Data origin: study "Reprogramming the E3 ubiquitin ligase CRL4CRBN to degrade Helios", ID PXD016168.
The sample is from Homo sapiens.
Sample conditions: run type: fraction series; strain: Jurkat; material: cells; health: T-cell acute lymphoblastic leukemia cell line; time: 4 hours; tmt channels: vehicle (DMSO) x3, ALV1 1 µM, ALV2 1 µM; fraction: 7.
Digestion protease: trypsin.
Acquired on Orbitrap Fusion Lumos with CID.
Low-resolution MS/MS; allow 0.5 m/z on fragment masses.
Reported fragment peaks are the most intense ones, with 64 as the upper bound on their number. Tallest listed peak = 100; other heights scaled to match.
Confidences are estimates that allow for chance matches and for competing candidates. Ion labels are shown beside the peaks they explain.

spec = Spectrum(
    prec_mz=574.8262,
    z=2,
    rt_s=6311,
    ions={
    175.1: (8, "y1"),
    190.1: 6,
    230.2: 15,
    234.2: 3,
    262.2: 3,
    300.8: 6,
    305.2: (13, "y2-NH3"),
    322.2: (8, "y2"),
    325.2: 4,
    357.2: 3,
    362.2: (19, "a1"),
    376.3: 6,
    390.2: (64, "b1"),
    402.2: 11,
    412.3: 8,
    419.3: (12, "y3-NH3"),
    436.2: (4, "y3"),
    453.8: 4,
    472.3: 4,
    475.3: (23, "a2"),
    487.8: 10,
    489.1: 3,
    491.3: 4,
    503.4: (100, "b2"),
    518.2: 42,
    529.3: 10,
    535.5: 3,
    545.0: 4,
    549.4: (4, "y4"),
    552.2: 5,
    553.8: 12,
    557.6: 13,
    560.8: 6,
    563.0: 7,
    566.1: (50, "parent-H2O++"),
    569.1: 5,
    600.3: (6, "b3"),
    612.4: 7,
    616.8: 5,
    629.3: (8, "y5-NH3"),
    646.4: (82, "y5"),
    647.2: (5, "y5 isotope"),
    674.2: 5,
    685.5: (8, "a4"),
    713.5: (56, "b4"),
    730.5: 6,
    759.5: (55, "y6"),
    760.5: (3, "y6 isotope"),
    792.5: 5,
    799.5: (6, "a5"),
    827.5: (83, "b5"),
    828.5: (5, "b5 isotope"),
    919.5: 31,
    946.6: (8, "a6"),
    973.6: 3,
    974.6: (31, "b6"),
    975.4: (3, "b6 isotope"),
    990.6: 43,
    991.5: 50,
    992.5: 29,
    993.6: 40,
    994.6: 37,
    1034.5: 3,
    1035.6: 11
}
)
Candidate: (+229.16)-C(+57.02)LPLNFR
Probability correct: 0.99
Alternative assignments: -
Chemical formula: C49[13C]4H86N13[15N]O12S | Mass error: +0.3 ppm | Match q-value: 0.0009 | Order not shown by the fragments: none